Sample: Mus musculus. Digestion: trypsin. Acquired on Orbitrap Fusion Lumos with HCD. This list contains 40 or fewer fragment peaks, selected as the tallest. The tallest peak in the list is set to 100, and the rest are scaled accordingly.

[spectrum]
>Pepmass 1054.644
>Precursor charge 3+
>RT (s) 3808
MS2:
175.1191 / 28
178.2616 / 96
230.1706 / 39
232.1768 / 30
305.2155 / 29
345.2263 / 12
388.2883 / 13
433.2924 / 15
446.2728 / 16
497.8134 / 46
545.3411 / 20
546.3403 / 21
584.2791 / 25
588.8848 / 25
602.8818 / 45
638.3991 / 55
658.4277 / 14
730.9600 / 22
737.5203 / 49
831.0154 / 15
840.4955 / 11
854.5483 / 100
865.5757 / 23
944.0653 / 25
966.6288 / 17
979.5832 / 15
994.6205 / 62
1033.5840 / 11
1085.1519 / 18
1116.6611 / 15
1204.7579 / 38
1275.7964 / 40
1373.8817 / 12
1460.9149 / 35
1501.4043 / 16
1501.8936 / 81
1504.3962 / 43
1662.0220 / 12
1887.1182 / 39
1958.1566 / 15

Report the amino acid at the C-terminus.
Arginine, written R.

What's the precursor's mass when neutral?
That works out to 3160.910 Da: (m/z − 1.00728) × 3.

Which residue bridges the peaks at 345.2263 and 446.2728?
Spacing 101.0465 -> threonine (T), residue mass 101.0477.

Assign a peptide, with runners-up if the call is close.
[+304.2071]-K[+304.2071]QEPIAPESISSK[+304.2071]PVIVTGLR (0.99)

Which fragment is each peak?
175.1191  y1+ +R
345.2263  y3+ +GL
446.2728  y4+ +T
545.3411  y5+ +V
658.4277  y6+ +I
854.5483  y8+ +PV
1373.8817  y10+ +SK[+304.2071]
1460.9149  y11+ +S
730.9600  y11++
831.0154  y13++ +SI
1887.1182  y15+ +PE
944.0653  y15++
1958.1566  y16+ +A
979.5832  y16++
737.5203  b1+ +[+304.2071]-K[+304.2071]
865.5757  b2+ +Q
433.2924  b2++
994.6205  b3+ +E
497.8134  b3++
546.3403  b4++ +P
1204.7579  b5+ +I
602.8818  b5++
1275.7964  b6+ +A
638.3991  b6++
1501.8936  b8+ +PE
966.6288  a3+
305.2155  intact tag

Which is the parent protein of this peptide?
Titin (Ttn, A2ASS6), residues 34628 to 34648.

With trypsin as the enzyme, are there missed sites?
1 missed: after K1.